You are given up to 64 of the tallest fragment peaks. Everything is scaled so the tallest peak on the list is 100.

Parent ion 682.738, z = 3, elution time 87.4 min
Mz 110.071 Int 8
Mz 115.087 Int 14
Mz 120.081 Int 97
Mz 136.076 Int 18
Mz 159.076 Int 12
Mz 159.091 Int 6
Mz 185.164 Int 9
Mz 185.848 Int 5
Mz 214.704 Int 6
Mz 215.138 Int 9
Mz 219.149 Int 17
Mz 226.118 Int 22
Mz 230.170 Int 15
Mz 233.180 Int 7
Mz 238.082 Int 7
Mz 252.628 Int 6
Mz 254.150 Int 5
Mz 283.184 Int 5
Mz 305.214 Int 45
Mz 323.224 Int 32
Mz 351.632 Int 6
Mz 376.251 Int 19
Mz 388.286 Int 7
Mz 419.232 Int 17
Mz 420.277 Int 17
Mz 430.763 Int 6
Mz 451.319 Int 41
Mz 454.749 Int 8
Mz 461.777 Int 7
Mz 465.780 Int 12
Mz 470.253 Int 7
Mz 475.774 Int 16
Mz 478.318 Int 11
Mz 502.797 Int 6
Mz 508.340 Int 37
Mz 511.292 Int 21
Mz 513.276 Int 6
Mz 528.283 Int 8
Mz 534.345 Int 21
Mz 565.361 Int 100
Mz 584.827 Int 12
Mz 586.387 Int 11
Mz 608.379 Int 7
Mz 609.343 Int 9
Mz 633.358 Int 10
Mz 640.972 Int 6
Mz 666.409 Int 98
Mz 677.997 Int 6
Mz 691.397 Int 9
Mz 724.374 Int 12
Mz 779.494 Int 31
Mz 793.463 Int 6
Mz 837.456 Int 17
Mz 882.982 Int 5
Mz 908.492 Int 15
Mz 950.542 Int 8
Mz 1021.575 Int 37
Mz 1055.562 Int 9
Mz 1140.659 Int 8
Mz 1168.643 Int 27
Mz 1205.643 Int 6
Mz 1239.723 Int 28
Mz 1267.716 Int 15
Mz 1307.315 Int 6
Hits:
1) LDQRVPQIAFVITGGK(+304.21) - 0.99
Mods: a TMTpro tag on K16
Monoisotopic mass: 2045.1958 Da
Share of listed intensity explained: 63%
Measured neutral mass: 2045.192 Da
Residues whose order the peaks leave open: L1-R4, V5-Q7
Peak assignments: {"120.081": "immonium F", "159.076": "int TG", "215.138": "int IT", "226.118": "int PQ", "283.184": "y3 2+", "305.214": "cleaved tag", "419.232": "b7 2+", "451.319": "y1", "475.774": "b8 2+", "508.340": "y2", "511.292": "b9 2+", "513.276": "b4", "565.361": "y3", "584.827": "b10 2+", "666.409": "y4", "779.494": "y5", "837.456": "b7", "950.542": "b8", "1021.575": "b9", "1168.643": "b10", "1239.723": "a11", "1267.716": "b11"}

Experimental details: This sample is of Homo sapiens origin. The sample was digested using trypsin. Peptides were fragmented with HCD and the spectra were recorded on Orbitrap Exploris 480.